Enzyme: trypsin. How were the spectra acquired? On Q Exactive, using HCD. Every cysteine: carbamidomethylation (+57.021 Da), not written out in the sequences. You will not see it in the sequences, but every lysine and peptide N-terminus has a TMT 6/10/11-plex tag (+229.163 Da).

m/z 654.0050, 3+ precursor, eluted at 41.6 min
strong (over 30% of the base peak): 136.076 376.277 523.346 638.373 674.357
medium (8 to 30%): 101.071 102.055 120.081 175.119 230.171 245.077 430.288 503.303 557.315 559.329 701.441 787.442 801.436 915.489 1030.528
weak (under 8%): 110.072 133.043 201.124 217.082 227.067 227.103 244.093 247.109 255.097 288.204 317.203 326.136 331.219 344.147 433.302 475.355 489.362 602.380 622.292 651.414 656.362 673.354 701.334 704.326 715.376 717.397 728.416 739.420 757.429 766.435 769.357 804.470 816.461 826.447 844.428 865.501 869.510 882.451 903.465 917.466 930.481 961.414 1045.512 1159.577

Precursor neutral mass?
1958.993 Da [(m/z − 1.00728) × 3].

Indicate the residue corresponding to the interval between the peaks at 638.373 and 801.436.
With a residue mass of 163.063, tyrosine (Y) matches the gap of 163.063.

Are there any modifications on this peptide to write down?
Modifications to report: none.

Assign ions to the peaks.
674.357: b4+
523.346: y2+
376.277: y1+
136.076: Y immonium
638.373: y3+
230.171: cleaved tag
787.442: b5+
801.436: y4+
559.329: b3+
102.055: E immonium
120.081: F immonium
1030.528: b7+
101.071: Q immonium
430.288: b2+
245.077: int(ED)
317.203: b1+
227.067: int(ED-H2O)
244.093: int(QD)
1159.577: b8+
1045.512: y6+
217.082: int(ED-CO)
930.481: y5+

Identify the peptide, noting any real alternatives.
SLEDLQDEYDFK (prob. 0.99)

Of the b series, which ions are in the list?
b1, b2, b3, b4, b5, b7 and b8.

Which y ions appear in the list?
y1, y2, y3, y4, y5 and y6.

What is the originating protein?
Signal transducer and activator of transcription 1-alpha/beta (STAT1, P42224), residues 162 to 173.

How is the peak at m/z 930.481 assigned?
Ion y5+ is the peak at m/z 930.481: the last 5 residues (EYDFK), charge 1+.